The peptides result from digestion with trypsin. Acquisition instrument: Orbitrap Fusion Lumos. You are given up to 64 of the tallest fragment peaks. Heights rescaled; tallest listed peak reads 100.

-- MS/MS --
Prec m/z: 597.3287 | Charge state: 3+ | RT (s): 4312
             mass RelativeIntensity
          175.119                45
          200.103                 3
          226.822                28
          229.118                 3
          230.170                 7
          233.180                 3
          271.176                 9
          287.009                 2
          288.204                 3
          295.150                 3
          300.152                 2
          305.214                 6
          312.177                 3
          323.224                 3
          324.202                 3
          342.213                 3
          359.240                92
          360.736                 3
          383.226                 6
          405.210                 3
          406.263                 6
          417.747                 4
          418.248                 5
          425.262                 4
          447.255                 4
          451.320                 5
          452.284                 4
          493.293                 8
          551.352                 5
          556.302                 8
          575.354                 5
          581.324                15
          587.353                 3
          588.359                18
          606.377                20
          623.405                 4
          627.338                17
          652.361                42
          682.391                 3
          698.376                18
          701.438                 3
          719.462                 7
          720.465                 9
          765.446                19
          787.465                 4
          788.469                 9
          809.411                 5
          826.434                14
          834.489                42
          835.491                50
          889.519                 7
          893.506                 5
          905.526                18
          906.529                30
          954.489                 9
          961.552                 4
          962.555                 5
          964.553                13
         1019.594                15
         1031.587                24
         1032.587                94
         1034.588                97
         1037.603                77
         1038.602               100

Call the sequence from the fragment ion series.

For precursor m/z 597.3287 and charge 3+: neutral mass 1788.964 Da.

y fragments, read from the C-terminus, starting with one water and one proton (19.018):
y1 175.119: +156.101 = R
y2 312.177: +137.058 = H
y3 425.262: +113.085 = L/I
y4 556.302: +131.040 = M
y5 627.338: +71.036 = A
y6 698.376: +71.038 = A
y7 826.434: +128.058 = Q
y 954.489: +128.055 = a gap, perhaps Q, or A + G
Going from the last y ion to the whole peptide (MH+): 835.48 = a gap (residues unknown)

The b ions, taken from the N-terminus, build up from a proton (1.007):
b1 452.284: +451.277 = F with the terminal +304.21
b2 581.324: +129.040 = E
b3 652.361: +71.037 = A
b4 765.446: +113.085 = L/I
b 893.506: +128.060 = a gap, perhaps Q, or A + G

The complement of y 954.489 lies 71.04 from b 765.446: A
The complement of y 954.489 lies 57.02 from b 893.506: G
The complement of y 826.434 lies 71.04 from b 893.506: A

Record: peptide (tmtpro)-FEALAGAQAAMIHR, matched; mass 1788.963 Da, calculated. The steps do not tell L from I, so the letters chosen there are not shown by the ladders.

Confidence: 0.99
Peak identities:
y1 175.119
internal AGA 200.103
y2-NH3 295.150
whole tag 305.214
y2 312.177
y7-NH3^2+ 405.210
y3 425.262
b1 452.284
y4 556.302
b2 581.324
y5 627.338
b3 652.361
y6 698.376
b4 765.446
y7-NH3 809.411
y7 826.434
b6 893.506
y9 954.489
Likely also present: (tmtpro)-TSLLDAIR, charge 2, m/z 596.86; its peaks: y2 288.204, y3 359.240, b2 493.293, y5 587.353, b3 606.377, b4 719.462, y7 787.465, b5 834.489, b6 905.526